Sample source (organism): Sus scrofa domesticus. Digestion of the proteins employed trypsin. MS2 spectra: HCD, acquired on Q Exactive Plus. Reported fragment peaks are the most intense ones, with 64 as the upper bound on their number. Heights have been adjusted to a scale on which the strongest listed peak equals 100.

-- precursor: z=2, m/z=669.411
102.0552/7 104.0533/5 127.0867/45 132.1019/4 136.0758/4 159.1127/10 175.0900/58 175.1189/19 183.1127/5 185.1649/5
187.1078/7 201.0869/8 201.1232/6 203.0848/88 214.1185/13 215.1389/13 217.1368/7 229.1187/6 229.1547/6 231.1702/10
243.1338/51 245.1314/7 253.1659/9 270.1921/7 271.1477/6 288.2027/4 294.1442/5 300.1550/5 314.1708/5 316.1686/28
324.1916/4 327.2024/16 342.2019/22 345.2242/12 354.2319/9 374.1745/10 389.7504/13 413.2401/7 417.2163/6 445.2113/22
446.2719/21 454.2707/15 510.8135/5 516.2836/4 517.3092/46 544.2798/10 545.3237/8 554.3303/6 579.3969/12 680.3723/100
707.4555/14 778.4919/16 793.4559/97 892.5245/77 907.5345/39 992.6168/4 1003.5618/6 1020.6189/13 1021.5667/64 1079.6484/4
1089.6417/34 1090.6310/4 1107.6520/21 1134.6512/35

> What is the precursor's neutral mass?
The m/z less the proton mass (1.00728), all multiplied by 2, is 1336.807 Da.

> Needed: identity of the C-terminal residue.
Leucine or isoleucine, written L/I.

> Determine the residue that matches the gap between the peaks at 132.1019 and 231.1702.
Observed difference: 99.0683. Matching residue: valine (V). Residue mass: 99.0684.

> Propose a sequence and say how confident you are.
LRPLVQAELSVL [high]

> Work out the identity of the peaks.
907.5345 → b(8)
1089.6417 → b(10)-H2O
1107.6520 → b(10)
778.4919 → b(7)
454.2707 → b(8)^2
707.4555 → b(6)
1020.6189 → b(9)
389.7504 → b(7)^2
579.3969 → b(5)
345.2242 → b(6)-H2O^2
231.1702 → y(2)
253.1659 → b(2)-NH3
354.2319 → b(6)^2
545.3237 → b(10)-H2O^2
102.0552 → immonium E
270.1921 → b(2)
554.3303 → b(10)^2
314.1708 → internal AEL
510.8135 → b(9)^2
1090.6310 → b(10)-NH3
132.1019 → y(1)